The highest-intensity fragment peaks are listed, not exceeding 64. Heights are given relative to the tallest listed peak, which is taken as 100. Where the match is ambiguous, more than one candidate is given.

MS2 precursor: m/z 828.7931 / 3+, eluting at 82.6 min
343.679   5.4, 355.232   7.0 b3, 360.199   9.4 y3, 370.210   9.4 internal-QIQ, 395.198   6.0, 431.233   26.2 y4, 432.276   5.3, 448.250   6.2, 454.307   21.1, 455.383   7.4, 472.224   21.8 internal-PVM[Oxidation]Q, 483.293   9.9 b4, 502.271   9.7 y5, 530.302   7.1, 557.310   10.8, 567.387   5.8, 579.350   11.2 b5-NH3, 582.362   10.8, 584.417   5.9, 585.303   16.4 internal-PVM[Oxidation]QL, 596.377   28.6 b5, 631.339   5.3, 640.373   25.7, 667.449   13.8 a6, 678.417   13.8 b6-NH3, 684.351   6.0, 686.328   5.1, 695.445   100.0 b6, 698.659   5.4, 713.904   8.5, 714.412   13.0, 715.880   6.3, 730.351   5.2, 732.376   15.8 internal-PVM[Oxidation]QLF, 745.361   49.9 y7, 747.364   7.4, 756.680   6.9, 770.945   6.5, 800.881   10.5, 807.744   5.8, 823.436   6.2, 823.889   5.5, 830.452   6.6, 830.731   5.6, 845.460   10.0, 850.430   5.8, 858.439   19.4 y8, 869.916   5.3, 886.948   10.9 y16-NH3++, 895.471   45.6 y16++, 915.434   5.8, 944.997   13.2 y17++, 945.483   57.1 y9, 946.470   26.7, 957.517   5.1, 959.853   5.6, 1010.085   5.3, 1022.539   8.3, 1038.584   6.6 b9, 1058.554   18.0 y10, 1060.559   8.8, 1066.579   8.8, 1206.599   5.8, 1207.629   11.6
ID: LQIQLVPVM[Oxidation]QLFLSLDQAAQGR, almost certain
Mods: oxidation on M9 | Theoretical neutral mass: 2483.3570 Da | Precursor error: +0.2 ppm | Bonds covered: 12 of 21 | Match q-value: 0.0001 | Measured neutral mass: 2483.357 Da

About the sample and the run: The biological source of the sample is Bos taurus. Experimental condition: material: feces; setting: rewilded free-ranging herd, forest and coastal foraging; extract: microbial cell protein, in-gel tryptic digest. The proteins had been digested by trypsin. Analysis was carried out on timsTOF Pro.